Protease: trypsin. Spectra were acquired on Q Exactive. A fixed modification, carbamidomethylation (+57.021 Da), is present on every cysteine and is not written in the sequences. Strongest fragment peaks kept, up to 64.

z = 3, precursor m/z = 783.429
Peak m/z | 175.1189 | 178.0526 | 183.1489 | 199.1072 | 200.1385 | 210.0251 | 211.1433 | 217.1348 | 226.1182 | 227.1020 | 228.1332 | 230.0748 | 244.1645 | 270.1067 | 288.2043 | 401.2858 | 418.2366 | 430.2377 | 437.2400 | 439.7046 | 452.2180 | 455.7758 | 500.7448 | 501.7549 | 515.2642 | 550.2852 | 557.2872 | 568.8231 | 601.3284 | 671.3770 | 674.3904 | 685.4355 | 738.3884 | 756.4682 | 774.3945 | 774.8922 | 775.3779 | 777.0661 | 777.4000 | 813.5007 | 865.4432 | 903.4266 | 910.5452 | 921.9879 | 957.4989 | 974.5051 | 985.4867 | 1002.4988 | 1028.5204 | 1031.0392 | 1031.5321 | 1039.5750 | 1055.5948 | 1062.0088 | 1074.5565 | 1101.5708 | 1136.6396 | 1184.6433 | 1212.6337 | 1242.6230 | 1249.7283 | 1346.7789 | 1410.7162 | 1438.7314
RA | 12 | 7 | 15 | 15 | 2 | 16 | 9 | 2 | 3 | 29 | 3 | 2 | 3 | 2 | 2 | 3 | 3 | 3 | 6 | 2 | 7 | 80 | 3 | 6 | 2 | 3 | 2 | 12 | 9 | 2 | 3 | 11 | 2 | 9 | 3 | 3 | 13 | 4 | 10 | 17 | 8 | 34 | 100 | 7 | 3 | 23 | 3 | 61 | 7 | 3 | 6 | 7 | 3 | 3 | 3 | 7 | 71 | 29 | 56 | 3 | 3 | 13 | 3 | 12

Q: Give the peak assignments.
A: 175.1189 y1 | 183.1489 int. PL-CO | 199.1072 int. PE-CO | 200.1385 int. QV-CO | 211.1433 int. PL | 226.1182 int. PGA | 227.1020 int. PE | 228.1332 int. QV | 230.0748 b2 | 288.2043 y2 | 401.2858 y3 | 437.2400 int. PLPE | 452.2180 b7++ | 455.7758 y9++ | 501.7549 b8++ | 550.2852 b9++ | 568.8231 y11++ | 685.4355 y6 | 756.4682 y7 | 775.3779 b6 | 813.5007 y8 | 903.4266 b7 | 910.5452 y9 | 974.5051 b18++ | 1002.4988 b8 | 1031.0392 b19++ | 1136.6396 y11 | 1184.6433 a10 | 1212.6337 b10 | 1249.7283 y12 | 1346.7789 y13 | 1438.7314 b12

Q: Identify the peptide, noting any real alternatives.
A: DNFRIEQVPLPEPGAGQVLLR
Probability: 99%

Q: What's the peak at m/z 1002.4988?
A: m/z 1002.4988 is identified as b8, representing the first 8 residues (DNFRIEQV), charge 1+.